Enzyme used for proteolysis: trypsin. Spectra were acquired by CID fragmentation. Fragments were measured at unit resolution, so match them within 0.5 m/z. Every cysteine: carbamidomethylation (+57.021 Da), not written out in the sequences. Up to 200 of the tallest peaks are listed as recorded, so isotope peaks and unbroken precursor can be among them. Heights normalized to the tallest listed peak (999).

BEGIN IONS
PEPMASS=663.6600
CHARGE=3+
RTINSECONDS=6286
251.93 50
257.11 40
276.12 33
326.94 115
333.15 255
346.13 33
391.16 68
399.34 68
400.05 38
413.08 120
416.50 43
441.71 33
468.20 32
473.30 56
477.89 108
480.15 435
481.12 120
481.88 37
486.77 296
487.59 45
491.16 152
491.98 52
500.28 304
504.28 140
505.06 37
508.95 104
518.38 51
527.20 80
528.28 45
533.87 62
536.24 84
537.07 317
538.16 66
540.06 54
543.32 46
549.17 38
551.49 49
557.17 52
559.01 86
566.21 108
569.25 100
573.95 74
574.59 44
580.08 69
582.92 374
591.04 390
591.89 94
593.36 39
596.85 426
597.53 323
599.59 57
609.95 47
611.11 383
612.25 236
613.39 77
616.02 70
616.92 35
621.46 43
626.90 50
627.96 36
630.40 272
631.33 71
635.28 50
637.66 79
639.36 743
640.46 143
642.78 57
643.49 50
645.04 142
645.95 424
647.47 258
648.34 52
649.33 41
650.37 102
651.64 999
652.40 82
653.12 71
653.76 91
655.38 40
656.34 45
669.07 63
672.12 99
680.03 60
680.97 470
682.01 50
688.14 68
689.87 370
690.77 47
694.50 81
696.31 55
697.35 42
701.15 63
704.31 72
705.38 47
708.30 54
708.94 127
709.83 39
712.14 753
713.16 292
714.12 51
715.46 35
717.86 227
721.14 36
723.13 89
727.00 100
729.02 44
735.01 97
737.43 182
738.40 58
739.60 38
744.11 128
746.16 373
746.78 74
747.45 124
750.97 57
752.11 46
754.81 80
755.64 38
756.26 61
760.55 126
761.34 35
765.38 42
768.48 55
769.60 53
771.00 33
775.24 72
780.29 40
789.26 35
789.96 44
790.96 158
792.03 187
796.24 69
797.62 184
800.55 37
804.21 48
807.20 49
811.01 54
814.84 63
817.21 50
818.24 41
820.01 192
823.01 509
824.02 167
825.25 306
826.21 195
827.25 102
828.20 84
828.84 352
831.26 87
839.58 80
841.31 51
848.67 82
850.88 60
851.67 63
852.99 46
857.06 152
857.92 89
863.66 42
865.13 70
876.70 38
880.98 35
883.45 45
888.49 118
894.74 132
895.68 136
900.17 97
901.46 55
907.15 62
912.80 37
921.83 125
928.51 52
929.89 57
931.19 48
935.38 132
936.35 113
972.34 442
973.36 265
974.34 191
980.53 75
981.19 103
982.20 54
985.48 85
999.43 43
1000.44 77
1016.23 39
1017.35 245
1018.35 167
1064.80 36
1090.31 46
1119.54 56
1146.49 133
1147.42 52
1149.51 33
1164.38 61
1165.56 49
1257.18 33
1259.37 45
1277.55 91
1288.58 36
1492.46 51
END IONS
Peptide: EASGPIN[Deamidated]FTVFLTMFGEK
Posterior probability: 90%
Could also be: none
Modifications: deamidation on N7 | Elemental formula: C92H137N19O28S | Calculated mass: 1987.9601 Da | Intensity explained: 37% | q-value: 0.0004 | Precursor neutral mass: 1987.958 Da
What each peak is:
y3 333.15
y7++ 413.08
y4 480.15
y4 isotope 481.12
y8++ 486.77
b10-H2O++ 500.28
y9++ 536.24
b11++ 582.92
y5 611.11
b12-H2O++ 630.40
b12++ 639.36
b13-H2O++ 680.97
b13++ 689.87
y6 712.14
y6 isotope 713.16
y12++ 717.86
b14-H2O++ 746.16
b8 817.21
y14++ 823.01
y7 825.25
y7 isotope 826.21
b15++ 828.84
y16++ 894.74
y8 972.34
y8 isotope 973.36
b10 1017.35
b10 isotope 1018.35
b11 1164.38
b11 isotope 1165.56
b12 1277.55